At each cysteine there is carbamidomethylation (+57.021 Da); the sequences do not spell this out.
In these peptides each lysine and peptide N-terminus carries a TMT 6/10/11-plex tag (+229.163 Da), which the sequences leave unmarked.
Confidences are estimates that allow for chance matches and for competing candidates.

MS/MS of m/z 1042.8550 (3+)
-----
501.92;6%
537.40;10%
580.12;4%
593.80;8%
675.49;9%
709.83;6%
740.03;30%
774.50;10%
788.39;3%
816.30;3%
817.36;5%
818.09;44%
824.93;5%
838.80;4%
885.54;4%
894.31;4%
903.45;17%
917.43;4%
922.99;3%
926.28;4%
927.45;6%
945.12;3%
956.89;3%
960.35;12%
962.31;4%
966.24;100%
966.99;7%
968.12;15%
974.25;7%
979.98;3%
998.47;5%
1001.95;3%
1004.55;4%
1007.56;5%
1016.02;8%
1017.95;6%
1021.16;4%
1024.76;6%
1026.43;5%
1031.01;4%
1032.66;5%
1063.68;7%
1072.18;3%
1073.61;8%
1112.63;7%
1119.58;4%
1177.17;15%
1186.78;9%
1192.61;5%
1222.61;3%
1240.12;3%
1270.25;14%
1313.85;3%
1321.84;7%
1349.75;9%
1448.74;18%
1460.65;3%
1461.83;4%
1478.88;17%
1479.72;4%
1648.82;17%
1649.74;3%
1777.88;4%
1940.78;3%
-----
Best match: RFEIINAIYEPTEEECEWKPD
ID confidence: secure
Also possible: -
Modifications: only the fixed ones
Monoisotopic mass: 3125.5421 Da
Error: +0.3 ppm
Share of listed intensity explained: 60%
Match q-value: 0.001
Source protein: Nucleosome assembly protein 1-like 1 (NAP1L1, P55209)
Termini: one end was not made by the enzyme
Explained peaks: 501.92 (b6^2); 537.40 (b7^2); 593.80 (b8^2); 675.49 (b9^2); 740.03 (b10^2); 774.50 (y4); 824.93 (y11^2); 885.54 (y5-H2O); 903.45 (y5); 966.24 (b19^3); 968.12 (b14^2); 1032.66 (b15^2); 1073.61 (b7); 1112.63 (b16^2); 1186.78 (b8); 1192.61 (y7); 1270.25 (b18^2); 1349.75 (b9); 1448.74 (b19^2); 1461.83 (b10-NH3); 1478.88 (b10); 1479.72 (b10+i); 1648.82 (y11); 1649.74 (y11+i); 1777.88 (y12); 1940.78 (y13)

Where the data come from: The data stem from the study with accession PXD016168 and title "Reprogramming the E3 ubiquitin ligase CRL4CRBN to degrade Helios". The sample originates from Homo sapiens. Sample conditions: run type: fraction series; strain: Jurkat; material: cells; health: T-cell acute lymphoblastic leukemia cell line; time: 4 hours; tmt channels: vehicle (DMSO) x3, ALV1 1 µM, ALV2 1 µM; fraction: 15. The protease used was trypsin. Note that the data were acquired on Orbitrap Fusion Lumos with CID fragmentation. Expect fragment mass errors of up to 0.5 m/z.